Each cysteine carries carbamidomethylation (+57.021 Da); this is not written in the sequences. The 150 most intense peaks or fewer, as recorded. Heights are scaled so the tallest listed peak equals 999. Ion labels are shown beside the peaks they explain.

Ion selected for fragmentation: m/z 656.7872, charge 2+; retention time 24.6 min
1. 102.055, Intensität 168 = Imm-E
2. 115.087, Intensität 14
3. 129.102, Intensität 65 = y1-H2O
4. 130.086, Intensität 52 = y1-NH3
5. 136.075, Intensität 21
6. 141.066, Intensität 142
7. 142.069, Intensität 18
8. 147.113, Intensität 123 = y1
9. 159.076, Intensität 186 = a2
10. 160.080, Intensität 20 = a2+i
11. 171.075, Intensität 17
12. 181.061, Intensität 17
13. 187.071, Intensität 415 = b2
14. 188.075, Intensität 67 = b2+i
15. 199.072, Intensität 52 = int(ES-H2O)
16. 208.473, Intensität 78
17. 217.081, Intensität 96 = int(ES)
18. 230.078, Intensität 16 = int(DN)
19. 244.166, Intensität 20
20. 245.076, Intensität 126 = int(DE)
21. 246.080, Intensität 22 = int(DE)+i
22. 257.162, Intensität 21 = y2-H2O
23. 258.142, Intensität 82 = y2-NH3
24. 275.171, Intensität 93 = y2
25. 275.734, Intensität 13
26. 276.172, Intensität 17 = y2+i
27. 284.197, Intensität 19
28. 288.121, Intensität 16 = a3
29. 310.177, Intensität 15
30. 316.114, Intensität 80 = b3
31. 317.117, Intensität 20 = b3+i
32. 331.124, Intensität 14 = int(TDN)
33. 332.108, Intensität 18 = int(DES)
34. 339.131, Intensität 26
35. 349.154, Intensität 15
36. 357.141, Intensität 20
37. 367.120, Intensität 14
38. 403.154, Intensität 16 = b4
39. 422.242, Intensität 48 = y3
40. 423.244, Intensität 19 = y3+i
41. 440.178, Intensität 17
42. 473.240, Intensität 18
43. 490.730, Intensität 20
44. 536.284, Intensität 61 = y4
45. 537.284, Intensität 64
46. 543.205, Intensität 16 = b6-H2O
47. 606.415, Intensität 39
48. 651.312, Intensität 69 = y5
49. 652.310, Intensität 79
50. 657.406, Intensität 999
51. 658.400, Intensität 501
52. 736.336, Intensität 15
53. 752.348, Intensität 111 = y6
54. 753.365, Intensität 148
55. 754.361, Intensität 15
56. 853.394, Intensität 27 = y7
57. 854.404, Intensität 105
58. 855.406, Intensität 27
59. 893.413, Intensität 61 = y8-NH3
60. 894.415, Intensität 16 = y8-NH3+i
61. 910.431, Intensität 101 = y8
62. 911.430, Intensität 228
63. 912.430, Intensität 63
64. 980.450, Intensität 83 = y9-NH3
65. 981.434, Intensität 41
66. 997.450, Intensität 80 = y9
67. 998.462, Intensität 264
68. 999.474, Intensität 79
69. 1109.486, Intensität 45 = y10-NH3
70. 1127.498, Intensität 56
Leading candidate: ADESGTTDNFQK
Conf.: confident, 99%
PTMs: none; Theoretical neutral mass: 1311.5579 Da; Bond coverage: 10 of 11; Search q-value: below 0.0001; Source protein: Phosphate-binding protein (RAM_46195, A0A9R0P7J7); Species: Amycolatopsis mediterranei; Measured neutral mass: 1311.560 Da; Residues whose order the peaks leave open: A1-D2

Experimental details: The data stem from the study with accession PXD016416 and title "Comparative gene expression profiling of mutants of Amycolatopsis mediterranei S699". The biological source of the sample is Amycolatopsis mediterranei S699. Sample conditions: material: cells. Peptides were generated by digestion with trypsin. MS instrument: Q Exactive.